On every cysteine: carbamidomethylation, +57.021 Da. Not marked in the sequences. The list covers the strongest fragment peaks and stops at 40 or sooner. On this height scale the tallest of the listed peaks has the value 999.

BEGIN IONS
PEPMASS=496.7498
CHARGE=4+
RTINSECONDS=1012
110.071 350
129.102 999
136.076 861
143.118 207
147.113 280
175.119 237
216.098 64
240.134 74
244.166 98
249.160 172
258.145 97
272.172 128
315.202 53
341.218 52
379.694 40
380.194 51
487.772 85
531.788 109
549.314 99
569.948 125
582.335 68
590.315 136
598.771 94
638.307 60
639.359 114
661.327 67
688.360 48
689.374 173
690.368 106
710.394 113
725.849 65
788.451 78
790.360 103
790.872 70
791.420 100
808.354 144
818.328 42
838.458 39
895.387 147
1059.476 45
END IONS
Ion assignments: y1 (147.113); y5 (590.315); y7 (788.451); y9^2+ (531.788); y13^2+ (725.849); y15^3+ (569.948); b9 (1059.476); b10^2+ (598.771); y1-H2O (129.102); y2-H2O (258.145); a2 (249.160); int. TN (216.098); immonium H (110.071); immonium Y (136.076)
Sequences that fit: {"YLKEGESDHHVVTNVEK": "near certain"}
Formula: C86H134N24O30
Calculated monoisotopic mass: 1982.9698 Da
Mass error: +0.2 ppm
Cleavages seen: 7 of 16
Source protein: PDZ domain-containing protein 8 (PDZD8, Q8NEN9)
Taxon: Homo sapiens
Observed mass: 1982.970 Da
Residues whose order the peaks leave open: Y1-L2, K3-E4, G5-D8, T13-E16

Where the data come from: The sample was prepared from Homo sapiens. The proteins underwent trypsin digestion. Tandem mass spectra were obtained by HCD.